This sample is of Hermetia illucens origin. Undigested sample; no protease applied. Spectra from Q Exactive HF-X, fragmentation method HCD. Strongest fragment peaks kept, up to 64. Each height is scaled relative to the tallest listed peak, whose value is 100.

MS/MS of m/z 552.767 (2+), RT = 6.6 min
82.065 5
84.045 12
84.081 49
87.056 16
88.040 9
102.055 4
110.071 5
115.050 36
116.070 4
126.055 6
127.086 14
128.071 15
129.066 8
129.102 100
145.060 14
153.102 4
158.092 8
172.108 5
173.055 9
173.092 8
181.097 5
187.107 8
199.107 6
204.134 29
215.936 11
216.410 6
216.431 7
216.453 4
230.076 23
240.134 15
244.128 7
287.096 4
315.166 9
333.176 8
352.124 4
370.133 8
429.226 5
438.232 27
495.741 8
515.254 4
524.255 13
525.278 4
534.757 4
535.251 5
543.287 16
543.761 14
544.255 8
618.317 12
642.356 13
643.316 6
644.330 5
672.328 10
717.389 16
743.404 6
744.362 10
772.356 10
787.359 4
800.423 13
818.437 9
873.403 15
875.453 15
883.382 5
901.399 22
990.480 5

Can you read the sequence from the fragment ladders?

A precursor at m/z 552.767 with charge 2+ means a neutral mass of 1103.519 Da.

From a start of water plus a proton (19.018), the y ions read from the C-terminal end:
y2 204.134: +185.116 = a mass that would fit G + K
y3 333.176: +129.042 = E
y5 618.317: +285.141 = a mass that would fit E + R, or V + W
y6 717.389: +99.072 = V
y7 818.437: +101.048 = T
y8 875.453: +57.016 = G
y9 990.480: +115.027 = D
Beyond the last y ion, up to the whole peptide (MH+): 114.05 = a gap consistent with N, or G + G

Starting from a proton (1.007), the b series reads from the N-terminus:
b? 115.050: +114.043 = a gap consistent with N, or G + G
b? 230.076: +115.026 = D
b? 287.096: +57.020 = G
b? 643.316: +356.220 = a gap that this step does not resolve
b? 772.356: +129.040 = E
b? 901.399: +129.043 = E
From the last b ion to the whole peptide (MH+, less water): 185.12 = a mass that would fit G + K

b 643.316 plus y 618.317 differs from the neutral mass plus two protons by 156.10 = R

Partial sequence: {114.043}DGTVREE{185.116}.

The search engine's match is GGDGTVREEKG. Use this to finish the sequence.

114.043: GG, 114.043 by calculation
185.116: KG, 185.116 by calculation
The peptide's calculated mass is 1103.521 Da.

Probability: 0.99
Labelled peaks: E-H2O immonium at 84.045; K-NH3 immonium at 84.081; a2 at 87.056; D immonium at 88.040; E immonium at 102.055; b2 at 115.050; int. GD-CO at 145.060; int. GD at 173.055; y2-NH3 at 187.107; y2 at 204.134; b3 at 230.076; b4 at 287.096; y3-H2O at 315.166; y3 at 333.176; b5-H2O at 370.133; y8-H2O(2+) at 429.226; y8(2+) at 438.232; y9(2+) at 495.741; b10(2+) at 515.254; y10(2+) at 524.255; int. REEK at 543.287; parent-H2O(2+) at 543.761; parent-NH3(2+) at 544.255; y5 at 618.317; b7 at 643.316; y6 at 717.389; a8 at 744.362; b8 at 772.356; y7-H2O at 800.423; y7 at 818.437; a9 at 873.403; y8 at 875.453; b9-H2O at 883.382; b9 at 901.399; y9 at 990.480